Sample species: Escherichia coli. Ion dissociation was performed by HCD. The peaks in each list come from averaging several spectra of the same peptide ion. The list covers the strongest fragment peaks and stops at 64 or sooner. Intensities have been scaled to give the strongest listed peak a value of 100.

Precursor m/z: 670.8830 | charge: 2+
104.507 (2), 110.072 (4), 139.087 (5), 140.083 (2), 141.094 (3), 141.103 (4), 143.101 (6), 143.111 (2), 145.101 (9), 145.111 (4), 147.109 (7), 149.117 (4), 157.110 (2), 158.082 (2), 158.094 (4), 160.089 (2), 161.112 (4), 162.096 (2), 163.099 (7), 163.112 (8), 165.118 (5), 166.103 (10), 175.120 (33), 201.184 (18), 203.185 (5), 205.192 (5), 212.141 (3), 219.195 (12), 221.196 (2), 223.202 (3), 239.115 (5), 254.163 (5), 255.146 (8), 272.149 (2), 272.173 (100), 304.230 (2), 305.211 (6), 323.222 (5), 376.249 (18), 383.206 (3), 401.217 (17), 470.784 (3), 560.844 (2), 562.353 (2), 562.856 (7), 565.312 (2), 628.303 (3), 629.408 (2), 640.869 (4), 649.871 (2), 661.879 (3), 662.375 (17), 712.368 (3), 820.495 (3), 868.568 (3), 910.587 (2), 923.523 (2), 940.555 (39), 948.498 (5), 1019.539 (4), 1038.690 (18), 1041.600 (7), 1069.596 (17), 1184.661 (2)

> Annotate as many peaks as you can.
  175.120 y1 +R
  272.173 y2 +P
  401.217 y3 +E
  712.368 y6 +PVD
  376.249 b1 +[iTRAQ8plex]-A
  629.408 b3 +PR
  940.555 b6 +PVD
  470.784 b6^2
  1069.596 b7 +E
  157.110 y1-H2O
  158.094 y1-NH3
  254.163 y2-H2O
  255.146 y2-NH3
  383.206 y3-H2O
  948.498 y8-NH3
  923.523 b6-NH3
  1041.600 a7
  661.879 precursor-H2O^2
  662.375 precursor-NH3^2
  565.312 int. PRPVD
  305.211 cleaved tag

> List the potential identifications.
[iTRAQ8plex]-APRPVDEPR
Reliability: 0.99
Close rivals: none